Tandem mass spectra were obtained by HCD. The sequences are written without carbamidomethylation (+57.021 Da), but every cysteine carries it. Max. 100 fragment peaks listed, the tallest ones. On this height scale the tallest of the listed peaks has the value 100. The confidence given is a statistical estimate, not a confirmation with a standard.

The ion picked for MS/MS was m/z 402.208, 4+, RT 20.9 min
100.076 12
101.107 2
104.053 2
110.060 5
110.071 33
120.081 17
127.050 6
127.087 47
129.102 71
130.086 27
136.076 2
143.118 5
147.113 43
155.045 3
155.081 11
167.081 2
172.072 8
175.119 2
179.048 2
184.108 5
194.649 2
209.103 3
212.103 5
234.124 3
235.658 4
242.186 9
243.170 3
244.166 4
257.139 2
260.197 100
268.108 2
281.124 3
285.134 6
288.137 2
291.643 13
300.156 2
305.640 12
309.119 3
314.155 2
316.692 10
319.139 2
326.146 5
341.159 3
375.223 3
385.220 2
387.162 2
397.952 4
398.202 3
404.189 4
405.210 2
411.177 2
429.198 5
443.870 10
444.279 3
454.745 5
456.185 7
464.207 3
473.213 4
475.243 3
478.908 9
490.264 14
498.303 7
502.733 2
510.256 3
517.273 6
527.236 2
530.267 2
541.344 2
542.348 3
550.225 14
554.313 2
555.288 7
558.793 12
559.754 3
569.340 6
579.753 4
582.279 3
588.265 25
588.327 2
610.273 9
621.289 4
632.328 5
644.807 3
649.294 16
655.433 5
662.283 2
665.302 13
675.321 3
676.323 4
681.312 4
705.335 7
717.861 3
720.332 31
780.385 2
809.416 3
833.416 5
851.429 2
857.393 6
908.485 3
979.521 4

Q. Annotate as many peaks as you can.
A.
mz,ion
147.113,y1
260.197,y2
375.223,y3
809.416,y6
405.210,y6++
908.485,y7
454.745,y7++
979.521,y8
490.264,y8++
632.328,y10++
717.861,y12++
478.908,y12+++
314.155,b5++
558.793,b9++
129.102,y1-H2O
130.086,y1-NH3
242.186,y2-H2O
243.170,y2-NH3
212.103,b2-NH3
326.146,b3-NH3
473.213,b4-NH3
610.273,b5-NH3
305.640,b5-NH3++
681.312,b6-NH3
341.159,b6-NH3++
780.385,b7-NH3
665.302,b11-NH3++
397.952,p-NH3++++
172.072,int(GN)
209.103,int(HA)
257.139,int(FH-CO)
285.134,int(FH)
319.139,int(GNF)
387.162,int(RDD)
550.225,int(YRDD)
101.107,immonium K
110.071,immonium H
120.081,immonium F
136.076,immonium Y
398.202,p-NH3++++ isotope

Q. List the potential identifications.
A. (carb)-KGNFHAVYRDDLK
Certainty: 99%

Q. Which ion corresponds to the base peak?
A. m/z 260.197 is labelled y2, which refers to the last 2 residues (LK), charge 1+.